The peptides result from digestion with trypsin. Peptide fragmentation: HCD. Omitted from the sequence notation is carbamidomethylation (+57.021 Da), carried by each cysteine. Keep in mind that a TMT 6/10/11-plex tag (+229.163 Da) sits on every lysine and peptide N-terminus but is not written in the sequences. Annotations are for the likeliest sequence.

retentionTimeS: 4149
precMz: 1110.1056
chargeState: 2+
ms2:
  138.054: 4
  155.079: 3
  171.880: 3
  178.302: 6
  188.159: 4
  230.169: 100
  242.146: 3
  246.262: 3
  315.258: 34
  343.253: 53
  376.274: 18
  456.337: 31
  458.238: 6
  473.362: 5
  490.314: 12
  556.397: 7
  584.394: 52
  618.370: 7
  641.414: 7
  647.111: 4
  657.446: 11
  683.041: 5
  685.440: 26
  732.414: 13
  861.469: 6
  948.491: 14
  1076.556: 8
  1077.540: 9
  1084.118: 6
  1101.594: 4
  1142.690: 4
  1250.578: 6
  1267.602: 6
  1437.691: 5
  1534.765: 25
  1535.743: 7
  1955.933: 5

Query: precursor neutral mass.
From (m/z − 1.00728) × 2 we get 2218.197 Da.

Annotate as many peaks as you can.
376.274 y1 +K, 490.314 y2 +N, 618.370 y3 +Q, 732.414 y4 +N, 861.469 y5 +E, 948.491 y6 +S, 1077.540 y7 +E, 1267.602 y8 +W[Trp->Kynurenin], 1437.691 y10 +GL, 1534.765 y11 +P, 343.253 b1 +I, 456.337 b2 +I, 584.394 b3 +Q, 685.440 b4 +T, 1142.690 b8, 1250.578 y8-NH3, 315.258 a1, 556.397 a3, 657.446 a4, 1101.594 p-NH3²⁺, 155.079 internal-PG, 458.238 internal-PGLW[Trp->Kynurenin], 230.169 intact tag

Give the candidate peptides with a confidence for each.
{"IIQTPGLW[Trp->Kynurenin]ESENQNK": "strong"}